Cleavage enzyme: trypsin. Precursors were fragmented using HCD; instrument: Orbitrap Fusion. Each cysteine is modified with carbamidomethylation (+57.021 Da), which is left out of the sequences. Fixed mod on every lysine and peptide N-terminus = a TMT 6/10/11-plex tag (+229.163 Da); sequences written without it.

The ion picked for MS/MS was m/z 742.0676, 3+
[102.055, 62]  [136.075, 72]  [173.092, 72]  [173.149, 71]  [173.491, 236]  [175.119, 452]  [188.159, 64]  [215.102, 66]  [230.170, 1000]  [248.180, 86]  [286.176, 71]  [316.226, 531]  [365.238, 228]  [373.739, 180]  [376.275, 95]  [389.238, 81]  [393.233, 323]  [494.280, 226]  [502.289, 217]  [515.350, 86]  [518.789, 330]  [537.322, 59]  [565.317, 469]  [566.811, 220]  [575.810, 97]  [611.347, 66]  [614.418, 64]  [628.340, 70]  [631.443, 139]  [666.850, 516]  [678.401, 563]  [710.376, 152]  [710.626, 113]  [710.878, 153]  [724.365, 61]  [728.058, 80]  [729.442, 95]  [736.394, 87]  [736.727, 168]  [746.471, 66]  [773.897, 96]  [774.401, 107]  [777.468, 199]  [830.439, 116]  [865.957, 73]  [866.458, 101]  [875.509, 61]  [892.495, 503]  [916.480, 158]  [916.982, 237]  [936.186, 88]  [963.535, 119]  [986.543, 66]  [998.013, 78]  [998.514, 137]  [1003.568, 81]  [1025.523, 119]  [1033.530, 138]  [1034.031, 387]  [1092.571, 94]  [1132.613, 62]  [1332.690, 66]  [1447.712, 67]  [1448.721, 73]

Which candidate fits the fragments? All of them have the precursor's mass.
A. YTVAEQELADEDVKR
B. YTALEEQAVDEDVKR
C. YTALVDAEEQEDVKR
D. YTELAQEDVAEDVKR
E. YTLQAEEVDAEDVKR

C
Match counts for b and y ions: 11 for A, 15 for B, 26 for C, 12 for D and 11 for E.

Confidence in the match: very high, 99%
Peak assignments: cleaved tag = 230.170 | b4 = 678.401 | y3^2+ = 316.226 | y9^2+ = 666.850 | b6 = 892.495 | b3 = 565.317 | y1 = 175.119 | b1 = 393.233 | y14^2+ isotope = 916.982 | a1 = 365.238 | b2 = 494.280 | y7^2+ = 566.811 | y6^2+ = 502.289 | b5 = 777.468 | y4^2+ = 373.739 | precursor-17^3+ isotope = 736.727 | y14^2+ = 916.480 | y3 = 631.443 | b7 = 963.535 | y12^2+ = 830.439 | y11^2+ isotope = 774.401 | y13^2+ isotope = 866.458 | y11^2+ = 773.897 | y4-17 = 729.442 | b8 = 1092.571 | precursor-17^3+ = 736.394 | y2-17 = 515.350 | y6 = 1003.568 | y13^2+ = 865.957 | y10 isotope = 1448.721 | imm Y = 136.075 | internal-TA = 173.092 | internal-TAL = 286.176 | y10 = 1447.712 | internal-VD = 215.102 | y6-17 = 986.543 | y4 = 746.471 | y9 = 1332.690 | y3-17 = 614.418 | y7 = 1132.613 | imm E = 102.055 | y10^2+ = 724.365 | y5 = 875.509 | a3 = 537.322